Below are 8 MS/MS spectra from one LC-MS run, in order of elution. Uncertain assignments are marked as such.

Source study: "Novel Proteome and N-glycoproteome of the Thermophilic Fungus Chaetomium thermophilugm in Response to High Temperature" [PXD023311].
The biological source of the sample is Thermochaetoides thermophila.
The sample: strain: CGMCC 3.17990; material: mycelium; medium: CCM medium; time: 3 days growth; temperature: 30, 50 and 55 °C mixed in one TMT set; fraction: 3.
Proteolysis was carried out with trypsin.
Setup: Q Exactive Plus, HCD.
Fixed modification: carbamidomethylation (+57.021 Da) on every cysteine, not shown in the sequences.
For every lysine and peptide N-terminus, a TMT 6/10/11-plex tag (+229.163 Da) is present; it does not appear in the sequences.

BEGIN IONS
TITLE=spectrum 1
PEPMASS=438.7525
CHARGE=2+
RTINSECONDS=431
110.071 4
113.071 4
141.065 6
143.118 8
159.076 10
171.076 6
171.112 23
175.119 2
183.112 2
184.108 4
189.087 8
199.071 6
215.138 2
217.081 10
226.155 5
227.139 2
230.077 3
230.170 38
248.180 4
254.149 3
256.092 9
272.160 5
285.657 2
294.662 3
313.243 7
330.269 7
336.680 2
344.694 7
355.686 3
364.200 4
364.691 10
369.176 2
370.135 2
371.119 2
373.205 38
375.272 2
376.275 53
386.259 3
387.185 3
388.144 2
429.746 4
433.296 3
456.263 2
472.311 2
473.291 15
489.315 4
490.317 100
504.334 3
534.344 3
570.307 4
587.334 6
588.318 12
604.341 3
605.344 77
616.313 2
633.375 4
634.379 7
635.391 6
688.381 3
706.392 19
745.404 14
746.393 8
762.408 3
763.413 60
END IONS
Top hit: no confident match

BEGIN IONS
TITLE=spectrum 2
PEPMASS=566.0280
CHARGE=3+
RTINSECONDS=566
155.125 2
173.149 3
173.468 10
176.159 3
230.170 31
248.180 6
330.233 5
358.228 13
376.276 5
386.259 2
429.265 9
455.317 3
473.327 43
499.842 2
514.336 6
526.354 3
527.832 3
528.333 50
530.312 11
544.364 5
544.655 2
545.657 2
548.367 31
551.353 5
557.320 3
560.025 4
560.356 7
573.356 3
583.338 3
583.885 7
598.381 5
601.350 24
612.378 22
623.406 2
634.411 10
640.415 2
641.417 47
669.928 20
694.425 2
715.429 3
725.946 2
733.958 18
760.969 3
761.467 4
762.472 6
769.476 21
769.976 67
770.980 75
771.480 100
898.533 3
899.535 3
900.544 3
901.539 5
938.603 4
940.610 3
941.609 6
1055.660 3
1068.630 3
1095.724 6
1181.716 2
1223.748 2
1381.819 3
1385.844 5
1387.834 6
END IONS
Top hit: none found

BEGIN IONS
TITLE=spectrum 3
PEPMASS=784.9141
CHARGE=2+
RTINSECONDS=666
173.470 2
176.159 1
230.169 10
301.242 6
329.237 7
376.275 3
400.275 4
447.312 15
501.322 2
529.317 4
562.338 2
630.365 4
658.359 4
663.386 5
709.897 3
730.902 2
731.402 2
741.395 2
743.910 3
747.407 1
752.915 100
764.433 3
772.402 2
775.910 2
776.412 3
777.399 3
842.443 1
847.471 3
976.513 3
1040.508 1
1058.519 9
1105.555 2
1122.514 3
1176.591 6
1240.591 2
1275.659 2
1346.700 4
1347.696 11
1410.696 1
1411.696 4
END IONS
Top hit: VAEEM(ox)TTDAK, probability 99%
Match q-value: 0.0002
Organism: Chaetomium thermophilum
Annotated peaks:
  376.28 y1 +K
  447.31 y2 +A
  562.34 y3 +D
  663.39 y4 +T
  764.43 y5 +T
  1040.51 y7 +EM(ox)
  1240.59 y9 +AE
  329.24 b1 +V
  400.28 b2 +A
  529.32 b3 +E
  658.36 b4 +E
  1122.51 b8
  747.41 y5-NH3
  847.47 y6-CH4SO
  976.51 y7-CH4SO
  1105.56 y8-CH4SO
  1176.59 y9-CH4SO
  741.40 b5-CH4SO
  842.44 b6-CH4SO
  1058.52 b8-CH4SO
  301.24 a1
  501.32 a3
  630.37 a4
  752.92 precursor-CH4SO++
  775.91 precursor-H2O++
  230.17 tag ion
  776.41 precursor-H2O++ M+1

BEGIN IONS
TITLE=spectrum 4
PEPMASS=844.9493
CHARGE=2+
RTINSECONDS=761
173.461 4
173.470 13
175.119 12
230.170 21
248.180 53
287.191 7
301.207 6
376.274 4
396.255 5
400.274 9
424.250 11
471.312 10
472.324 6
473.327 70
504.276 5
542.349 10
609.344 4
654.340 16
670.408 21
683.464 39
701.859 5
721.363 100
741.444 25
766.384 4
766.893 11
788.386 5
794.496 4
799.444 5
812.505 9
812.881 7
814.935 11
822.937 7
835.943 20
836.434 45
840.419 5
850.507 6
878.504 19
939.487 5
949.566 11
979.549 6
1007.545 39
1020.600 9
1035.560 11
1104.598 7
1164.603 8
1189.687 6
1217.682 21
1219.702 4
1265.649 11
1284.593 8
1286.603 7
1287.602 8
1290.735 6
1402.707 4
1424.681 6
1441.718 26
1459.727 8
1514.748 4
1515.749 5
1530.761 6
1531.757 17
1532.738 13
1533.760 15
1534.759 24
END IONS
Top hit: unknown
Seems to contain ions of: AVAAQAHEPIPK (2+), giving y1 376.27, b2 400.27, b3 471.31, y2 473.33, b4 542.35, b5 670.41, y4 683.46, b6 741.44, y5 812.51, b7 878.50, y6 949.57, b8 1007.55, y7 1020.60, b9 1104.60, b10 1217.68, y9 1219.70, y10 1290.74

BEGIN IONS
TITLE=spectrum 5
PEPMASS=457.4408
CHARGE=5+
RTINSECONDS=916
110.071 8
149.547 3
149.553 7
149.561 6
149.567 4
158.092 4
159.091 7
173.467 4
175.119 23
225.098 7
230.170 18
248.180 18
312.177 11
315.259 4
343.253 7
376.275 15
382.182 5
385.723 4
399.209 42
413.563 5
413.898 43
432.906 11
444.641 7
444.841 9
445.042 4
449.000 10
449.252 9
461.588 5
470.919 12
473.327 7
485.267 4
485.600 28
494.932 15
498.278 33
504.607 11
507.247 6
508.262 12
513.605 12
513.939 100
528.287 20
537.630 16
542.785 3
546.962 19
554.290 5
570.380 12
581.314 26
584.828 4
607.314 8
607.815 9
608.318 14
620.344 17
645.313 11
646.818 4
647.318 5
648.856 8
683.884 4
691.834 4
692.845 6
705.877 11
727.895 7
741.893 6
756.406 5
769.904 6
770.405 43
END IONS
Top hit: unassigned

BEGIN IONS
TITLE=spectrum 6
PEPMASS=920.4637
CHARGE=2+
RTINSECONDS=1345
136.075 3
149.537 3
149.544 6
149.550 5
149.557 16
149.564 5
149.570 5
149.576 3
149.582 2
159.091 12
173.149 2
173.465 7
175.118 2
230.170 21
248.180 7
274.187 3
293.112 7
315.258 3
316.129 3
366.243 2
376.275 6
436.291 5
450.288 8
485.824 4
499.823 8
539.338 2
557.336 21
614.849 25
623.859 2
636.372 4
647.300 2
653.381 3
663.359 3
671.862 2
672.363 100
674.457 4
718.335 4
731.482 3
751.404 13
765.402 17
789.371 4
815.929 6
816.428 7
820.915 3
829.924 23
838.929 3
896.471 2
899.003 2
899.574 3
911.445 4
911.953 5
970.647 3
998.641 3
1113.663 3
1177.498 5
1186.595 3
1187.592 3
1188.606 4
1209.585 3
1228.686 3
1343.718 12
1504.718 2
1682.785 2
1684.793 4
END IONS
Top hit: SKGPAVDDDWEY, probability 90%
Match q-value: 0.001
Organism: Chaetomium thermophilum
Annotated peaks:
  674.46 b2 +SK
  731.48 b3 +G
  899.57 b5 +PA
  998.64 b6 +V
  499.82 b6++
  1113.66 b7 +D
  557.34 b7++
  1228.69 b8 +D
  614.85 b8++
  1343.72 b9 +D
  672.36 b9++
  765.40 b10++ +W
  829.92 b11++ +E
  293.11 y2-H2O
  663.36 b9-H2O++
  820.92 b11-H2O++
  970.65 a6
  911.95 precursor-NH3++
  316.13 internal-WE
  136.08 imm(Y)
  159.09 imm(W)
  230.17 tag ion

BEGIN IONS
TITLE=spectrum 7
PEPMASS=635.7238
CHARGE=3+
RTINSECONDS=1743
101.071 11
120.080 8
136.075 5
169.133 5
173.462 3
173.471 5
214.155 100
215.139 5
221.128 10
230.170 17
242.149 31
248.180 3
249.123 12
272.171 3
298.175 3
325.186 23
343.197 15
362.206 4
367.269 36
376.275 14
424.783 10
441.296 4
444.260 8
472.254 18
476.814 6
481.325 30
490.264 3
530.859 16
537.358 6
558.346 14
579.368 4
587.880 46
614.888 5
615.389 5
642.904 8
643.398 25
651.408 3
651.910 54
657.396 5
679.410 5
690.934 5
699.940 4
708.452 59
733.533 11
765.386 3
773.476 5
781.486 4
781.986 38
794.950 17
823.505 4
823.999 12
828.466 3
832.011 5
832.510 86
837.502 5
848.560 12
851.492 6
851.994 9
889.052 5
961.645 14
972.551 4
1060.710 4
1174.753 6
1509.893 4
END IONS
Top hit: no confident match

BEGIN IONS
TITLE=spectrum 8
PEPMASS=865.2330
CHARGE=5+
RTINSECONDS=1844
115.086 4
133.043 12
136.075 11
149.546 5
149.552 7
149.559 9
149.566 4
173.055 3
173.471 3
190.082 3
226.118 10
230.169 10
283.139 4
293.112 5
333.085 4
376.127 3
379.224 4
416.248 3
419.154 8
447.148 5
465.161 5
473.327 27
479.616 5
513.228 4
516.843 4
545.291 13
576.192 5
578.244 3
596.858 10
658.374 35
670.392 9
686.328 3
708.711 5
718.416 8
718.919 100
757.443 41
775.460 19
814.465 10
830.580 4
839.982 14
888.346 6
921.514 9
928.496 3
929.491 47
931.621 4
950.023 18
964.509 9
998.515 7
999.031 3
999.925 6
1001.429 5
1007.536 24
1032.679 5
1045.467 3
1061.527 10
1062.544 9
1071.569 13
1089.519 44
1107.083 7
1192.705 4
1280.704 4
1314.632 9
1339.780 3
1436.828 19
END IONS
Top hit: unidentified